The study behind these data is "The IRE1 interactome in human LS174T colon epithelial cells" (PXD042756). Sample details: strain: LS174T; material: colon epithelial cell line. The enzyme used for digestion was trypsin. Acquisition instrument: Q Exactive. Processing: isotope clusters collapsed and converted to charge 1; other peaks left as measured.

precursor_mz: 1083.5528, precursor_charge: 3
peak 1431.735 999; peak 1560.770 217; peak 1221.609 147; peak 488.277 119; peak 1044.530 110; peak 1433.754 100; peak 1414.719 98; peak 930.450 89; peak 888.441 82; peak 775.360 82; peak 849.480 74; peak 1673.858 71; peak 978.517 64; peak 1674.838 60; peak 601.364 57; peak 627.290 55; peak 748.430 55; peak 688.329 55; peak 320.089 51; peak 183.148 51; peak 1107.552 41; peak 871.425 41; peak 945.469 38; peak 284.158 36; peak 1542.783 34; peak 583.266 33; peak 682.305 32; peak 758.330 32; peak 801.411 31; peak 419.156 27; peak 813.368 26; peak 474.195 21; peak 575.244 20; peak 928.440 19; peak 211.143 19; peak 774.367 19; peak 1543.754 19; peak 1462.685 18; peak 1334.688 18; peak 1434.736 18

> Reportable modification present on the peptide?
Yes, this peptide carries oxidation on M13.

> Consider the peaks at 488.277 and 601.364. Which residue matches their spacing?
A difference of 113.087 is observed; it matches leucine or isoleucine (L/I), residue mass 113.084.

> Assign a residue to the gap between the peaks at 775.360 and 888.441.
Measured gap 113.081 versus residue mass 113.084: a match to leucine or isoleucine (L/I).

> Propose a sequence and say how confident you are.
TSLLDNMIGVGDM[+15.9949]VLLEPLNEETFINNLK
Estimated probability: 99%

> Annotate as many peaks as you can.
183.148: int. PL-CO; 211.143: int. PL; 284.158: b3-H2O; 320.089: int. GDM[+15.9949]; 419.156: int. VGDM[+15.9949]; 474.195: int. LDNM; 488.277: y4; 583.266: int. PLNEE; 601.364: y5; 627.290: b6-NH3; 748.430: y6; 758.330: b7-NH3; 775.360: b7; 849.480: y7; 871.425: b8-NH3; 888.441: b8; 928.440: b9-NH3; 945.469: b9; 978.517: y8; 1044.530: b10; 1107.552: y9; 1221.609: y10; 1334.688: y11; 1414.719: y12-NH3; 1431.735: y12; 1462.685: b14; 1542.783: y13-H2O; 1543.754: y13-NH3; 1560.770: y13; 1673.858: y14

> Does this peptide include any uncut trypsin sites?
Count: 0.

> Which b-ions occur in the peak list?
b7, b8, b9, b10 and b14.

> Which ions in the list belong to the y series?
y4, y5, y6, y7, y8, y9, y10, y11, y12, y13 and y14.